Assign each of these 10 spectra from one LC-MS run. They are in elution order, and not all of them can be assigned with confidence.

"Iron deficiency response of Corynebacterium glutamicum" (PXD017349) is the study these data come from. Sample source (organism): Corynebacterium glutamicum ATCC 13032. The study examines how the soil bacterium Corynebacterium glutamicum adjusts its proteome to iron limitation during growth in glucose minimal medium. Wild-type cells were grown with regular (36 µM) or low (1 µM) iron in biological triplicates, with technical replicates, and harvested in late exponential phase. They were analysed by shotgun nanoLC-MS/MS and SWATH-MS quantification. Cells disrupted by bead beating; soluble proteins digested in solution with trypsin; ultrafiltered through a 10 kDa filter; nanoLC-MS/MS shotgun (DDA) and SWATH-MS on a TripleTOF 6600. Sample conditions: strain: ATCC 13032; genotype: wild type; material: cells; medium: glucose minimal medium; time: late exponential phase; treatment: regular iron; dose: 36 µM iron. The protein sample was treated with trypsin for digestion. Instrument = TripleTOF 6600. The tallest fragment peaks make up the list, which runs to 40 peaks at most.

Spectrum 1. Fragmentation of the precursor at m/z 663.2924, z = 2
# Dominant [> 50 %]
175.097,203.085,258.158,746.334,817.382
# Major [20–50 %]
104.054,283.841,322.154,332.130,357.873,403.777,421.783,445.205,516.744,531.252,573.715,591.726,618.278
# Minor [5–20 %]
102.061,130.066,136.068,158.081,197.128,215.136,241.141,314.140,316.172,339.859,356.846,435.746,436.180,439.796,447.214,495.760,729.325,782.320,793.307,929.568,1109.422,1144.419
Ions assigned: 322.15 [y2 +M(ox)R] | 203.09 [b2 +MA] | 332.13 [b3 +E] | 445.21 [b4 +I] | 258.16 [y2-64] | 531.25 [y5-64] | 793.31 [y7-17] | 817.38 [y8-64] | 104.05 [Imm-M]
Best candidate: MAEIAQSGTDM(ox)R
How sure: 90%
Other candidates: none in contention
Precursor error: -3.7 ppm; Bond coverage: 4 of 11; Precursor neutral mass: 1324.570 Da

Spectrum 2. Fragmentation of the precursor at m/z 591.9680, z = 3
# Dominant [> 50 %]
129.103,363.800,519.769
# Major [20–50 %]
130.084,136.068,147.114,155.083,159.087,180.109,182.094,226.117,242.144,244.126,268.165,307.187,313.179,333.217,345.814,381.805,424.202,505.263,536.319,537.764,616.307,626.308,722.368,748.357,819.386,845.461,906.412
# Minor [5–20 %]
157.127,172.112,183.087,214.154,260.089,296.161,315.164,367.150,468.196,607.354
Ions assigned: 147.11 [y1 +K] | 333.22 [y3 +SV] | 505.26 [y5 +GD] | 748.36 [y7 +NE] | 819.39 [y8 +A] | 906.41 [y9 +S] | 129.10 [y1-18] | 130.08 [y1-17] | 244.13 [y5-18(2+)] | 616.31 [y6-18] | 722.37 [y14-18(2+)] | 182.09 [b2-18] | 296.16 [b3-17] | 536.32 [b5-18] | 607.35 [b6-18] | 626.31 [b12-18(2+)] | 172.11 [a2] | 260.09 [internal GDS]
Best candidate: QAIQLADKSANEGDSVK
How sure: 90%
Other candidates: none in contention
Precursor error: -4.7 ppm; Bond coverage: 6 of 16; Precursor neutral mass: 1772.882 Da

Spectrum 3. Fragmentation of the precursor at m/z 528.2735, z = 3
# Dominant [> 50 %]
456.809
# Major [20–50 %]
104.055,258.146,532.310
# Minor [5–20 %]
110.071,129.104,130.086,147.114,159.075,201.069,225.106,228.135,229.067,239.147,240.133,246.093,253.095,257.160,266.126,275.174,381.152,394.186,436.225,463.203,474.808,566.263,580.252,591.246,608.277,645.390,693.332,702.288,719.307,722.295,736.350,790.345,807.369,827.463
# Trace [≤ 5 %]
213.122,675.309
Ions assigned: 147.11 [y1 +K] | 275.17 [y2 +Q] | 532.31 [y5 +GTV] | 246.09 [b2 +MN] | 129.10 [y1-18] | 130.09 [y1-17] | 258.15 [y2-17] | 827.46 [y8-17] | 229.07 [b2-17] | 722.30 [b6-17] | 381.15 [internal DHQ] | 394.19 [internal HQQ] | 104.06 [Imm-M] | 110.07 [Imm-H]
Best candidate: MNLDHQQAIGTVQK
How sure: 90%
Other candidates: none in contention
Precursor error: +3.4 ppm; Bond coverage: 4 of 13; Precursor neutral mass: 1581.799 Da

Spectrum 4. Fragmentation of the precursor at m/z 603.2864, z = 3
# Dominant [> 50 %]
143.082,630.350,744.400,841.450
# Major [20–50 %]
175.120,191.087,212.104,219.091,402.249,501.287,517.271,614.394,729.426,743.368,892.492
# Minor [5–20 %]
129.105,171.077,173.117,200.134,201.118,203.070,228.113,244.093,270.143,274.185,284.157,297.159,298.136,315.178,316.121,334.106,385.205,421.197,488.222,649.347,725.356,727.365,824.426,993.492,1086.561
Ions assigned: 175.12 [y1 +R] | 274.19 [y2 +V] | 402.25 [y3 +Q] | 517.27 [y4 +D] | 630.35 [y5 +L] | 744.40 [y6 +N] | 841.45 [y7 +P] | 1086.56 [y10 +GST] | 334.11 [b3 +SMD] | 727.37 [y6-17] | 824.43 [y7-17] | 191.09 [a2] | 212.10 [internal PN] | 244.09 [internal DQ]
Best candidate: SMDSLTSGSTPNLDQVR
How sure: 99%
Other candidates: none in contention
Precursor error: -2.4 ppm; Bond coverage: 9 of 16; Precursor neutral mass: 1806.837 Da

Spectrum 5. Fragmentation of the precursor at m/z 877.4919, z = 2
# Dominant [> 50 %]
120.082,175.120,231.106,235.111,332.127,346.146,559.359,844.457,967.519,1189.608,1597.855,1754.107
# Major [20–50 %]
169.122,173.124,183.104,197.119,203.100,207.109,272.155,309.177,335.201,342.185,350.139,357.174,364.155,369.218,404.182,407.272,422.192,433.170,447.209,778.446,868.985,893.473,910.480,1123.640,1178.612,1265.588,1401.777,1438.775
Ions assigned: 175.12 [y1 +R] | 559.36 [y5] | 1189.61 [y11] | 1401.78 [y13 +VI] | 1597.86 [y15 +PV] | 967.52 [b9] | 778.45 [b7-17] | 893.47 [b8-17] | 1178.61 [b11-17] | 868.99 [parent-17(2+)]
Best candidate: RPVVITEDGIDSIAIR
How sure: 90%
Other candidates: none in contention
Precursor error: -2.4 ppm; Bond coverage: 6 of 15; Precursor neutral mass: 1752.969 Da

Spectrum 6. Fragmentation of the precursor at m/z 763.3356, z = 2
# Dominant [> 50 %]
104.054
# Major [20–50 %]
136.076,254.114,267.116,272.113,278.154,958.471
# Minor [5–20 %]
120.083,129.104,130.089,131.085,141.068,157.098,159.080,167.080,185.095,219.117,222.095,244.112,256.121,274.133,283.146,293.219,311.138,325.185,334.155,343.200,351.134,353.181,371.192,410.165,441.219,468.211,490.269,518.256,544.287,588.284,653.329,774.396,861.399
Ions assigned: 278.15 [y2 +MK] | 441.22 [y3 +Y] | 588.28 [y4 +F] | 774.40 [y6 +SV] | 958.47 [y8 +PS] | 129.10 [y1-18] | 130.09 [y1-17] | 141.07 [b2-18] | 283.15 [internal FY-28] | 311.14 [internal FY] | 371.19 [internal PSSV] | 104.05 [Imm-M] | 120.08 [Imm-F] | 136.08 [Imm-Y]
Best candidate: GTMYDPSSVFYMK
How sure: 90%
Other candidates: none in contention
Precursor error: -4.1 ppm; Bond coverage: 5 of 12; Precursor neutral mass: 1524.657 Da

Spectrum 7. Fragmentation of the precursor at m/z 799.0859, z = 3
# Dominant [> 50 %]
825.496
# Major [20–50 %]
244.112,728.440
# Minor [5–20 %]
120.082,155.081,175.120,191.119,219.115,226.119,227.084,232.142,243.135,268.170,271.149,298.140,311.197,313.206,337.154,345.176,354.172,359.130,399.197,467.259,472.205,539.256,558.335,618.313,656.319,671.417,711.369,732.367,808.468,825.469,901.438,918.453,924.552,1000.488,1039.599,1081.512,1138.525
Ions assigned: 175.12 [y1 +R] | 558.34 [y5] | 671.42 [y6 +I] | 728.44 [y7 +G] | 825.50 [y8 +P] | 924.55 [y9 +V] | 1039.60 [y10 +D] | 345.18 [b3 +DKT] | 901.44 [b9] | 1000.49 [b10 +V] | 808.47 [y8-17] | 226.12 [b2-18] | 155.08 [internal PG] | 298.14 [internal PEA] | 467.26 [internal PGIAQ] | 472.21 [internal LDQD]
Best candidate: DKTPEATSAVLDQDVPGIAQALR
How sure: 90%
Other candidates: none in contention
Precursor error: -1.3 ppm; Bond coverage: 10 of 22; Precursor neutral mass: 2394.236 Da

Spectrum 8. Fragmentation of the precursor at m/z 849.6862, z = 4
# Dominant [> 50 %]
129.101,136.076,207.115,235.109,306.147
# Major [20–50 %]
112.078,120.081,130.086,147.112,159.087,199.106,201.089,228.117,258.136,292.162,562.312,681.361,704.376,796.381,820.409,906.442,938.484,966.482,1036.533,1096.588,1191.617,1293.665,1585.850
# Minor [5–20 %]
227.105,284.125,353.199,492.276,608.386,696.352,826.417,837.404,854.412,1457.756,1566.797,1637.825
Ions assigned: 147.11 [y1 +K] | 562.31 [y6] | 1585.85 [y15] | 235.11 [b2 +AY] | 306.15 [b3 +A] | 938.48 [b8] | 129.10 [y1-18] | 130.09 [y1-17] | 1566.80 [b14-18] | 207.12 [a2] | 199.11 [internal PE-28] | 227.11 [internal PE] | 284.13 [internal PEG] | 120.08 [Imm-F] | 136.08 [Imm-Y]
Best candidate: AYAVYKELFDAAELPEGANTQRPLWASTGVK
How sure: 60%
Other candidates: anything else (confidence 40%)
Precursor neutral mass: 3394.716 Da

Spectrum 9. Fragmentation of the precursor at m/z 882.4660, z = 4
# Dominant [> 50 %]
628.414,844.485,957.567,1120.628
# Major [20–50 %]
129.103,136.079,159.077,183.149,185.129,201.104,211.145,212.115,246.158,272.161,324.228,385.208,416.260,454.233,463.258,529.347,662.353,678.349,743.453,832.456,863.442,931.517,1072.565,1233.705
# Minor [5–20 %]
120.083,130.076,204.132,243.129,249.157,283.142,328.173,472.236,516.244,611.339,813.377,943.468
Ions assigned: 204.13 [y2 +GK] | 463.26 [y5 +TGT] | 662.35 [y7 +AQ] | 832.46 [y9 +GL] | 931.52 [y10 +V] | 678.35 [b6] | 1072.57 [b10] | 129.10 [y1-18] | 211.15 [b2-17]
Best candidate: KVGYETPSPIQAQTIPILMEGQDVVGLAQTGTGK
How sure: 60%
Other candidates: anything else (confidence 40%)
Precursor neutral mass: 3525.835 Da
Probable second peptide in the scan: SALAELKSDNAQGELYLTDVLGIAR (3+), giving 159.08 [b2] | 246.16 [y2] | 272.16 [b3] | 416.26 [y4] | 529.35 [y5] | 628.41 [y6]

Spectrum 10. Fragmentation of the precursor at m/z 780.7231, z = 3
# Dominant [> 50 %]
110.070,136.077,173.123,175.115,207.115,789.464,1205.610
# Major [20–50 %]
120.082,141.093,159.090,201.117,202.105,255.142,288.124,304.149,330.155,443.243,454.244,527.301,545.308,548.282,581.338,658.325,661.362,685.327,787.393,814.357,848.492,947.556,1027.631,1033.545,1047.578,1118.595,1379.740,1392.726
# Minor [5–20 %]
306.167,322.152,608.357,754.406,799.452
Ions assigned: 175.12 [y1 +R] | 548.28 [y4 +IME] | 661.36 [y5 +I] | 789.46 [y6 +K] | 1118.60 [y9 +AEE] | 1205.61 [y10 +S] | 207.12 [a2] | 136.08 [Imm-Y] | 159.09 [Imm-W]
Best candidate: YASAELSNLWSAEEKIIMER
How sure: 90%
Other candidates: none in contention
Precursor error: +0.3 ppm; Bond coverage: 6 of 19; Precursor neutral mass: 2339.147 Da